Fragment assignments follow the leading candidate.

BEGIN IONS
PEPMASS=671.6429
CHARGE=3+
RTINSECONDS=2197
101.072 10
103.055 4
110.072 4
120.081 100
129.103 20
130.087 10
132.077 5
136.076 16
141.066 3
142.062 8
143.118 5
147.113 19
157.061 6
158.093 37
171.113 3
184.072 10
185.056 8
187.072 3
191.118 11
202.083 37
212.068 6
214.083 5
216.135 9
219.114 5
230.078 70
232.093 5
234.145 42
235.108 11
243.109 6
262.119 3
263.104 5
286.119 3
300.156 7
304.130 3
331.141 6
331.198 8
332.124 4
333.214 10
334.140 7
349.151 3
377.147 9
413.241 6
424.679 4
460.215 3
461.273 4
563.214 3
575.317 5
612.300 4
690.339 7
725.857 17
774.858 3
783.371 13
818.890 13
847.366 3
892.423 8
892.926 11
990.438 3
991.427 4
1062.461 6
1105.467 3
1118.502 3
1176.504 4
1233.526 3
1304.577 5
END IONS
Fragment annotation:
immonium Q	101.072
immonium F	120.081
y1-H2O	129.103
y1-NH3	130.087
y1	147.113
internal-AD	187.072
internal-FA-CO	191.118
a2	202.083
b2-H2O	212.068
y2-H2O	216.135
internal-FA	219.114
b2	230.078
y2	234.145
internal-DF-CO	235.108
internal-NQ	243.109
internal-FN	262.119
internal-DF	263.104
y3	333.214
internal-DFA	334.140
a3	349.151
b3	377.147
y4	461.273
b5	563.214
y5	575.317
y12++	690.339
y13++	725.857
y14-NH3++	774.858
y14++	783.371
y15++	818.890
y16++	892.423
y16++ iso1	892.926
Proposed peptides:
1. [Carbamidomethyl]-GDFADAGNRDNTFNQVSK (prob. 0.70)
Measured neutral mass: 2011.907 Da

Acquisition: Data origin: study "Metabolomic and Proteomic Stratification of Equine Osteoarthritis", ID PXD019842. The sample was prepared from Equus caballus. For digestion, trypsin was used. Note that the instrument was Q Exactive.